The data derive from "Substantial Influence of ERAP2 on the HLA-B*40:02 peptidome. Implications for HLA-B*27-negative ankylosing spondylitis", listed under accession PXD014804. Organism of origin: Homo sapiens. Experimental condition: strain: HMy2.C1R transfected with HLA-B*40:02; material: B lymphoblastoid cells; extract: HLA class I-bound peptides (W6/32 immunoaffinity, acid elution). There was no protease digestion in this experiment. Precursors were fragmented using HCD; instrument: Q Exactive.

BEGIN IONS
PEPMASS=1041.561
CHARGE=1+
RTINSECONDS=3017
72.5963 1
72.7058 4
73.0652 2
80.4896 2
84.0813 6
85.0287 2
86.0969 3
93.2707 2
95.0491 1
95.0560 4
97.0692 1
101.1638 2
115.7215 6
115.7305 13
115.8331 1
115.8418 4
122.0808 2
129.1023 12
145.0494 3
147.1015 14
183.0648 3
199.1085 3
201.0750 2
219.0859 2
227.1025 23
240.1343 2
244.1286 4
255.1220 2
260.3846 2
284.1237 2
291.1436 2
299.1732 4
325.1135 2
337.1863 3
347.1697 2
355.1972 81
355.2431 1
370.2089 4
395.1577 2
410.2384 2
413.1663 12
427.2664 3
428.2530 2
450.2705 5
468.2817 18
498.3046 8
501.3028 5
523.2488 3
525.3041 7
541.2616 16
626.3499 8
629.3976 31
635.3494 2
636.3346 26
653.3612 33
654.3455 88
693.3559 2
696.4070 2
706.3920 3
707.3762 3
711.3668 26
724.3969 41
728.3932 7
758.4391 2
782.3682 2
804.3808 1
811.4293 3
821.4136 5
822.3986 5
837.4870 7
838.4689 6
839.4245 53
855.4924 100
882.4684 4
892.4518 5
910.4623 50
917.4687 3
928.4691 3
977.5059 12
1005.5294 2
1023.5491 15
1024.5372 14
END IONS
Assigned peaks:
501.3028  y(5)
629.3976  y(6)
758.4391  y(7)
855.4924  y(8)
284.1237  b(3)
413.1663  b(4)
541.2616  b(5)
654.3455  b(6)
711.3668  b(7)
839.4245  b(8)
910.4623  b(9)
370.2089  y(4)-H2O
837.4870  y(8)-H2O
838.4689  y(8)-NH3
523.2488  b(5)-H2O
636.3346  b(6)-H2O
693.3559  b(7)-H2O
821.4136  b(8)-H2O
822.3986  b(8)-NH3
892.4518  b(9)-H2O
626.3499  a(6)
811.4293  a(8)
882.4684  a(9)
1023.5491  p-H2O
1024.5372  p-NH3
199.1085  int. EP-CO
227.1025  int. EP
299.1732  int. LGQ
337.1863  int. PEK-H2O
355.1972  int. PEK
427.2664  int. KLGQ
428.2530  int. EKLG
468.2817  int. PEKL
525.3041  int. PEKLG
653.3612  int. PEKLGQ
84.0813  immonium K-NH3
86.0969  immonium L/I
Ranking: {"GEPEKLGQAL": "near certain"}
Chemical formula: C45H76N12O16
Backbone bonds with an ion: 8 of 9
Species: Homo sapiens
Order not fixed by the main ion series: G1-E2